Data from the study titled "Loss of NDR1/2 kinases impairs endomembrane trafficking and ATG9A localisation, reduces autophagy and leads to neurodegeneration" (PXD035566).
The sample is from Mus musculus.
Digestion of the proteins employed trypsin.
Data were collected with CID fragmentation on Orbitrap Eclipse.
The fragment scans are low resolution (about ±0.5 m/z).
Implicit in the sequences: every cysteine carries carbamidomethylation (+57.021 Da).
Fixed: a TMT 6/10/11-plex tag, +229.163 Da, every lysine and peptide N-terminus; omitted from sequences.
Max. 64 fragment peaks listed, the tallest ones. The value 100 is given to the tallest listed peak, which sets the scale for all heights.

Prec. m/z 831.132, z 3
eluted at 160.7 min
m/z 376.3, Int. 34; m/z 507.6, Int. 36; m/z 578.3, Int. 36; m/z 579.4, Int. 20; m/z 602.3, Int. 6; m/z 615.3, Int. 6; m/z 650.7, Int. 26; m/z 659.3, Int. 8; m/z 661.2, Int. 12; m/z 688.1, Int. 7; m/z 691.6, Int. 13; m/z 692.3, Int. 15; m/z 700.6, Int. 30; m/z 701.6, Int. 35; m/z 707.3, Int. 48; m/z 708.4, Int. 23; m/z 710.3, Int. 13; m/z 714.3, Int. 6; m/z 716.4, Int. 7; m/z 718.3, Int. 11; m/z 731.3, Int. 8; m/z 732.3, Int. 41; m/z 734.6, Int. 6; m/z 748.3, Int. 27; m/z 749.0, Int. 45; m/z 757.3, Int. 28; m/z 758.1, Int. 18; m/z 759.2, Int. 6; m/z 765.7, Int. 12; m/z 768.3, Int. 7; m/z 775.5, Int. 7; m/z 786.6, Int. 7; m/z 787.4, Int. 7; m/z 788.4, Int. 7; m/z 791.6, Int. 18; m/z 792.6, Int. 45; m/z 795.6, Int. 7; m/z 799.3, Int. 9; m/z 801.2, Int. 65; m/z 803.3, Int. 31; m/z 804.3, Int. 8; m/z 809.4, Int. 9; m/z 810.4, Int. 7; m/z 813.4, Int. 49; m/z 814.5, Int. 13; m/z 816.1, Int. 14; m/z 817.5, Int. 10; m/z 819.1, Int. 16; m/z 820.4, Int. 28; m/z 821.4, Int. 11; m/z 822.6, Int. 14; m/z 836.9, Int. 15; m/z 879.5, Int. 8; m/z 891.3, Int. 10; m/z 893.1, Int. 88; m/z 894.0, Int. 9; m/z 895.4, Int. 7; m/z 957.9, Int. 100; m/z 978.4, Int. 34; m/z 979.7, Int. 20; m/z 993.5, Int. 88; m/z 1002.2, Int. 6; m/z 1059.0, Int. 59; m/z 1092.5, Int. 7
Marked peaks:
- y1, 376.3
- y3, 578.3
- y4, 707.3
- y5, 820.4
- y6, 891.3
- y7, 978.4
- y12^2, 718.3
- b9^2, 615.3
- b10^2, 650.7
- b11^2, 700.6
- b12^2, 757.3
- b13^2, 801.2
- b14^2, 836.9
- b15^2, 893.1
- b16^2, 957.9
- b17^2, 993.5
- b18^2, 1059.0
- y4 M+1, 708.4
- y5 M+1, 821.4
Candidates:
1. DRLLAEETAATISAIEAMK | 99%
Modified residues: only the fixed ones | Chemical formula: C102[13C]8H189N25[15N]2O35S | Calculated monoisotopic mass: 2490.3769 Da | Bond coverage: 11 of 18 | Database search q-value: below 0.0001